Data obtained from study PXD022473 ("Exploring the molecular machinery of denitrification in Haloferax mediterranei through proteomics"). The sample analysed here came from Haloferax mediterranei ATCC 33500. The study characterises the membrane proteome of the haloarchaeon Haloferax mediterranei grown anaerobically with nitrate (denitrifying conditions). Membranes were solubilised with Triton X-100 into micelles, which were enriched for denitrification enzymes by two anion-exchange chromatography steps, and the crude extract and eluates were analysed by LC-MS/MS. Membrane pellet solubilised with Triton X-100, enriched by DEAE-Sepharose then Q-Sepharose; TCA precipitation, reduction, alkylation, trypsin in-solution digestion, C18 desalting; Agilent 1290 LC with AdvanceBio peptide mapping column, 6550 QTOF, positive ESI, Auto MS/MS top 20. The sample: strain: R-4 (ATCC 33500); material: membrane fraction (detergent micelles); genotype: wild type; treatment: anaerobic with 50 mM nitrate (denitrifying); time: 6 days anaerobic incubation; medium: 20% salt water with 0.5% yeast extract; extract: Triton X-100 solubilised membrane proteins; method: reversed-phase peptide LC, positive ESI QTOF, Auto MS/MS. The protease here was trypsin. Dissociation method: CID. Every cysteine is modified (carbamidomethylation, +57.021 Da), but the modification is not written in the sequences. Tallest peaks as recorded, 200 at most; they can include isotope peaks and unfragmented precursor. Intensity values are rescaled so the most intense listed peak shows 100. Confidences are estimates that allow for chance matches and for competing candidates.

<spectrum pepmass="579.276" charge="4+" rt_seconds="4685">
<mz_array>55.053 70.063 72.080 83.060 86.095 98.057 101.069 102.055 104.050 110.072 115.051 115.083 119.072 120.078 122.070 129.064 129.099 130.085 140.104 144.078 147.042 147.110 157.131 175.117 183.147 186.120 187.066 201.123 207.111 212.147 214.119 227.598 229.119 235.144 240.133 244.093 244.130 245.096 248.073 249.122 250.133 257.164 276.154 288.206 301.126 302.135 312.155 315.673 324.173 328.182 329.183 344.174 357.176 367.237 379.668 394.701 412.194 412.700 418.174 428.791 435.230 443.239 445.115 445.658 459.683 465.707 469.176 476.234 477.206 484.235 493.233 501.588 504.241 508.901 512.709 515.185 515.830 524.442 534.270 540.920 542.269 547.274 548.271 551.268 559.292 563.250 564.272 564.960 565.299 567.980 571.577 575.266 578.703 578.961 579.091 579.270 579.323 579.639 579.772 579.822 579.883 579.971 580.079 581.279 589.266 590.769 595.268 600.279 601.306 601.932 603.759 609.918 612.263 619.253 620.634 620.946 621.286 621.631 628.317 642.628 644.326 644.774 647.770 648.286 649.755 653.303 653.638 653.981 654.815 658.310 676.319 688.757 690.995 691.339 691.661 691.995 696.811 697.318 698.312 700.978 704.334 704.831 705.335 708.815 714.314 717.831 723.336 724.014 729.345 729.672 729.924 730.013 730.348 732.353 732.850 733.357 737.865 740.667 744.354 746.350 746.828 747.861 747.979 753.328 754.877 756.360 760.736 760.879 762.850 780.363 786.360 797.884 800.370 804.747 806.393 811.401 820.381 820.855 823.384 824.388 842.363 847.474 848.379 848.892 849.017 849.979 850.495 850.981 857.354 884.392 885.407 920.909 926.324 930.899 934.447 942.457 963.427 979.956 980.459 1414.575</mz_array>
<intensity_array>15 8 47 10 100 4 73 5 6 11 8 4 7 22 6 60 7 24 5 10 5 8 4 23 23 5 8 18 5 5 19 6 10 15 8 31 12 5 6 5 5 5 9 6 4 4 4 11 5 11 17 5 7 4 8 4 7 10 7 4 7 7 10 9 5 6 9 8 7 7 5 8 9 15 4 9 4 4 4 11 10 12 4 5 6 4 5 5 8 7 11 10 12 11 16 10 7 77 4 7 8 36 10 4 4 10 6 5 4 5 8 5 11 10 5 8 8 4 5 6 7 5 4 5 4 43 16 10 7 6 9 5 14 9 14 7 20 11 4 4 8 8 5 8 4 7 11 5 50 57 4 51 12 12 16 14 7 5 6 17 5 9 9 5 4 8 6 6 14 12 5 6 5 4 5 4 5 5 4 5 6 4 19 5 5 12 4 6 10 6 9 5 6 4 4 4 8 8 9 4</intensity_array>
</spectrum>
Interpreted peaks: no assignments
Leading candidate: no reliable match